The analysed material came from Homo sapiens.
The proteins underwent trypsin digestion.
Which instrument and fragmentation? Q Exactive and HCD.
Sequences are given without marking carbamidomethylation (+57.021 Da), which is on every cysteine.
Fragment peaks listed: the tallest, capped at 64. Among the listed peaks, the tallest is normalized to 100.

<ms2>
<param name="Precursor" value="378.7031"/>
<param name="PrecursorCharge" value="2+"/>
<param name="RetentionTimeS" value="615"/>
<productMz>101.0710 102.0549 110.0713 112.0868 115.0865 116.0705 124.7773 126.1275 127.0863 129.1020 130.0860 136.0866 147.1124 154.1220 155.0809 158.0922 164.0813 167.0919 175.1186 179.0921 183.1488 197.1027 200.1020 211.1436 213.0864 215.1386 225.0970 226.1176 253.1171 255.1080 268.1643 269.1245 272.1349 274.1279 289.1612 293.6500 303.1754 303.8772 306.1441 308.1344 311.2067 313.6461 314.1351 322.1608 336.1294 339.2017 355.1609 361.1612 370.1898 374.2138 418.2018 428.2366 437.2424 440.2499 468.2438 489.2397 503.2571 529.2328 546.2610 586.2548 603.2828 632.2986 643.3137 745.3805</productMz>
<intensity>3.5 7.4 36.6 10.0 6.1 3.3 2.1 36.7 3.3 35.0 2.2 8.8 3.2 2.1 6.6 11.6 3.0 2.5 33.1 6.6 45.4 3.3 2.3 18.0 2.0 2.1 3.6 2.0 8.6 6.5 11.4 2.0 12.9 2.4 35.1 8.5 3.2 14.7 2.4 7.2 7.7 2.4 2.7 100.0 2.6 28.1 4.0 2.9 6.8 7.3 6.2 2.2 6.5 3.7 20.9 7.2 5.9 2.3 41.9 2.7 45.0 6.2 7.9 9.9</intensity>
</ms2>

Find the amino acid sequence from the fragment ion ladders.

The neutral mass of the precursor (m/z 378.7031, 2+) is 755.392 Da.

In the y series, reading runs from the C-terminus and begins at water plus a proton (19.018):
y1 175.1186: +156.1008 = R
y? 289.1612: +114.0426 = tentatively N, or G + G
y? 418.2018: +129.0406 = E
y? 546.2610: +128.0592 = Q
y? 643.3137: +97.0527 = P
What is left from the last y ion to MH+: 113.09 = L/I

b ions in order from the N-terminus, measured from a proton (1.007):
b2 211.1436: +210.1363 = a gap (could be L/I + P, in either order)
b3 339.2017: +128.0581 = Q
b4 468.2438: +129.0421 = E
End of the b ladder to MH+ - H2O: 270.14 = a gap (could be N + R, in either order)

From these steps alone: LPQE<gap 114.0426>R. Leu and Ile weigh the same, so both are written L.

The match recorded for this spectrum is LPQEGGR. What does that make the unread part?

GG weighs 114.043, for the gap of 114.0426.
The whole peptide comes to 755.393 Da, against 755.392 measured.

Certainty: good, 95%
Ion assignments:
175.1186,y1
289.1612,y3
418.2018,y4
546.2610,y5
643.3137,y6
322.1608,y6²⁺
211.1436,b2
339.2017,b3
468.2438,b4
158.0922,y1-NH3
272.1349,y3-NH3
529.2328,y5-NH3
313.6461,y6-NH3²⁺
183.1488,a2
311.2067,a3
440.2499,a4
370.1898,p-NH3²⁺
226.1176,internal-PQ
355.1609,internal-PQE
101.0710,imm(Q)
102.0549,imm(E)
112.0868,imm(R-NH3)